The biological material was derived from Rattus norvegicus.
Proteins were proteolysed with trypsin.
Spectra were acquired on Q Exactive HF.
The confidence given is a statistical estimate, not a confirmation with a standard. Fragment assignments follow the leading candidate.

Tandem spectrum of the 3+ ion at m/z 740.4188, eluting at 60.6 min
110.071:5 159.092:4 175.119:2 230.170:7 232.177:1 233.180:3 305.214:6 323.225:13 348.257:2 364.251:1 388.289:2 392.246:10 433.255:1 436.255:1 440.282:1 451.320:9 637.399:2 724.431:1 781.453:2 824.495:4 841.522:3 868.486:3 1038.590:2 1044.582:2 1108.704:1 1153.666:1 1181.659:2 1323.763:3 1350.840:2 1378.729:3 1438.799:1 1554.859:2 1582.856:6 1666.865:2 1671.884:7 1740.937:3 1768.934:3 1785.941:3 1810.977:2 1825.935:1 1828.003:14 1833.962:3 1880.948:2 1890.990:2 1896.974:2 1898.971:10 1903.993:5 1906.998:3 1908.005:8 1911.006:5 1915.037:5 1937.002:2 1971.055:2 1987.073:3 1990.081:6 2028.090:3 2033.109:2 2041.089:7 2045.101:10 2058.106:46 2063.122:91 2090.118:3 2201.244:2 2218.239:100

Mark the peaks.
159.092 -> imm W, 305.214 -> tag ion, 364.251 -> a1, 392.246 -> b1, 451.320 -> y1, 637.399 -> y2, 724.431 -> y3, 781.453 -> y4, 824.495 -> b5-NH3, 841.522 -> b5, 868.486 -> y5, 1038.590 -> y7, 1153.666 -> a8, 1181.659 -> b8, 1378.729 -> y10, 1438.799 -> b11, 1554.859 -> a13, 1582.856 -> b13, 1740.937 -> a14, 1768.934 -> b14, 1810.977 -> y14-NH3, 1828.003 -> y14

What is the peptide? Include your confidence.
  [+304.2071]-SPPVRPNEGLSGSWK[+304.2071] 99%

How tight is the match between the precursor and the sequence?
Against the calculated m/z of 740.4191, the error is -0.4 ppm.

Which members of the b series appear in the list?
b1, b5, b8, b11, b13 and b14.

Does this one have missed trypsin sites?
Count: 0.

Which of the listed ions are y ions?
y1, y2, y3, y4, y5, y7, y10 and y14.